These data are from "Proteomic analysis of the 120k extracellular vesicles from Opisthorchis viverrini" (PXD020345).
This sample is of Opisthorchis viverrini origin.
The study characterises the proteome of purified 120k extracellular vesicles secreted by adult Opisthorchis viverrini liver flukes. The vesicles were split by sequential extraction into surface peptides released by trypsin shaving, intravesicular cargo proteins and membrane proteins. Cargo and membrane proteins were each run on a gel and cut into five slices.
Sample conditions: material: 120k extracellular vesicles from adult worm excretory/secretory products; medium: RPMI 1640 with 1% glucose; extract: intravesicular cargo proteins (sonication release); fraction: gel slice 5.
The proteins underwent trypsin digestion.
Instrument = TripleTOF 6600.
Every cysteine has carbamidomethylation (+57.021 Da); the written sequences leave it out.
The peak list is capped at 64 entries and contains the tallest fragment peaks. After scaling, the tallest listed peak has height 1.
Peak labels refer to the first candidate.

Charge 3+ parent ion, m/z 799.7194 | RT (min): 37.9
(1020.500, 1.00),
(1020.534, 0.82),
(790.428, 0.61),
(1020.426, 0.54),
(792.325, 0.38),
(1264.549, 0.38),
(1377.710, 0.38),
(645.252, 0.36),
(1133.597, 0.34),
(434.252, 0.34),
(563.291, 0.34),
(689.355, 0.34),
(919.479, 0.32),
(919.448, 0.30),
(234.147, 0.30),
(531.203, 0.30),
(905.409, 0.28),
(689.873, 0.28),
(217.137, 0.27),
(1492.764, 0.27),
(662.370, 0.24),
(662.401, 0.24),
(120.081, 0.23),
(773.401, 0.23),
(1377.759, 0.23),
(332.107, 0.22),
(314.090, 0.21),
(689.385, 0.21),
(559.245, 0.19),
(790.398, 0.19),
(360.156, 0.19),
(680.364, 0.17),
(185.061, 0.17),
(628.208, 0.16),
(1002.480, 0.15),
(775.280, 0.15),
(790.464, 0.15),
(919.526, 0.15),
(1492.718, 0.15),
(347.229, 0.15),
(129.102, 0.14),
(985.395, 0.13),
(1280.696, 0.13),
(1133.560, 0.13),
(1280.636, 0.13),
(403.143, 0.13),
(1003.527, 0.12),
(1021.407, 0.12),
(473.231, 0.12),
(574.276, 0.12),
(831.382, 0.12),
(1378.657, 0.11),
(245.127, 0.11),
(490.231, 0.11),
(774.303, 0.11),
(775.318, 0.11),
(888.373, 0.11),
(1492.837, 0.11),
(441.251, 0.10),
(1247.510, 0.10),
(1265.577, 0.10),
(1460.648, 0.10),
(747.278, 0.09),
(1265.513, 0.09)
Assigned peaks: [(120.081, "imm(F)"), (129.102, "y1-H2O"), (185.061, "b2-H2O"), (217.137, "int PF-CO"), (234.147, "y2"), (245.127, "int PF"), (314.090, "b3-H2O"), (332.107, "b3"), (347.229, "y3"), (360.156, "int DPF"), (403.143, "b4"), (434.252, "y4"), (473.231, "int FLDP"), (490.231, "int NFLD"), (531.203, "b5"), (563.291, "y5"), (628.208, "b6-NH3"), (645.252, "b6"), (662.370, "y6"), (680.364, "y12-H2O 2+"), (689.355, "y12 2+"), (773.401, "y7-NH3"), (774.303, "b7-H2O"), (775.280, "b7-NH3"), (775.318, "b7-H2O iso1"), (790.428, "y7"), (792.325, "b7"), (888.373, "b8-NH3"), (905.409, "b8"), (919.479, "y8"), (1002.480, "y9-H2O"), (1003.527, "y9-NH3"), (1020.426, "b9"), (1020.534, "y9"), (1133.597, "y10"), (1247.510, "b11-NH3"), (1264.549, "b11"), (1280.696, "y11"), (1377.710, "y12"), (1460.648, "b13-H2O"), (1492.764, "y13")]
Sequence: DSEAQNFLDPFLTEQVESISK
Est. probability: 99%
Mods: none; Elemental formula: C105H161N25O39; Intensity explained: 70%; Backbone bonds with an ion: 17 of 20; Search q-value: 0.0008; Neutral mass: 2396.136 Da